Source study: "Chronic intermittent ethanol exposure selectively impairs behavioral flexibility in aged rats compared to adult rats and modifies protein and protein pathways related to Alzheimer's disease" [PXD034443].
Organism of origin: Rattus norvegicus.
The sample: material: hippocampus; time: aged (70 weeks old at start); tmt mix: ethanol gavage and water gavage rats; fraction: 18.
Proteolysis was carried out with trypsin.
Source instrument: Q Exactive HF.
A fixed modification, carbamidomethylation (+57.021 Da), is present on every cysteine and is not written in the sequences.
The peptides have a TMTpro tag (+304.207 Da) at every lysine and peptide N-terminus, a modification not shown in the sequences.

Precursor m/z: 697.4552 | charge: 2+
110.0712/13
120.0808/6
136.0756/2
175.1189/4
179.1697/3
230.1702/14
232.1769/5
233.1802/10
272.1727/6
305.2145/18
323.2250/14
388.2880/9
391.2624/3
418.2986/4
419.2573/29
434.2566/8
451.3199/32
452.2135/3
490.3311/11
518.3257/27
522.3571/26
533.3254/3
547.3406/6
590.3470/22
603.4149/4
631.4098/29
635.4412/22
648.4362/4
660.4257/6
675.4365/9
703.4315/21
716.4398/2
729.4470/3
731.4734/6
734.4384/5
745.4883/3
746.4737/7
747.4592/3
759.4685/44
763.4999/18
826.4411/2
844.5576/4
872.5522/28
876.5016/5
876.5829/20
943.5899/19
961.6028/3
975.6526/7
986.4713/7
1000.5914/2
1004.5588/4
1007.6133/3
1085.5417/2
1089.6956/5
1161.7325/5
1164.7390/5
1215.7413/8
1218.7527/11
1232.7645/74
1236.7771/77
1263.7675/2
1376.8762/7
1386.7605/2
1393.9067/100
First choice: NVLQLAK
Certainty: 0.90
Other possibilities: NVLQIAK (0.10)
Mods: only the fixed ones | Precursor error: +0.6 ppm | Matched intensity: 53% | Bond coverage: 6 of 6 | Order not fixed by the main ion series: none
Ions assigned (best match):
451.3199  y1
522.3571  y2
635.4412  y3
763.4999  y4
876.5829  y5
975.6526  y6
419.2573  b1
518.3257  b2
631.4098  b3
759.4685  b4
872.5522  b5
943.5899  b6
745.4883  y4-H2O
746.4737  y4-NH3
391.2624  a1
490.3311  a2
603.4149  a3
731.4734  a4
844.5576  a5
1393.9067  precursor
305.2145  tag ion